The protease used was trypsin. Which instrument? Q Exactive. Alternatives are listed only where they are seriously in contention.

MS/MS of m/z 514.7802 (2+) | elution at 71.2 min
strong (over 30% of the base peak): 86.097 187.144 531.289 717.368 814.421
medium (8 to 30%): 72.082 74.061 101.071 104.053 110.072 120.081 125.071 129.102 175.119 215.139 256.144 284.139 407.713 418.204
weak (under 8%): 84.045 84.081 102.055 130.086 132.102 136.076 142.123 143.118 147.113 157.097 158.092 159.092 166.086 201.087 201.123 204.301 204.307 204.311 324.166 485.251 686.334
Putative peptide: TLPWLQDR
Assignment confidence: almost certain, 99%
Modifications: none; Elemental formula: C47H73N13O13; Calculated monoisotopic mass: 1027.5451 Da; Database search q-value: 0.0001; Stretches of unproven order: T1-L2, Q6-D7
Assignments: 175.119 (y1), 418.204 (y3), 531.289 (y4), 717.368 (y5), 814.421 (y6), 407.713 (y6^2), 215.139 (b2), 158.092 (y1-NH3), 74.061 (a1), 187.144 (a2), 256.144 (int. PW-CO), 284.139 (int. PW), 84.045 (imm(Q-NH3)), 86.097 (imm(L/I)), 101.071 (imm(Q)), 159.092 (imm(W))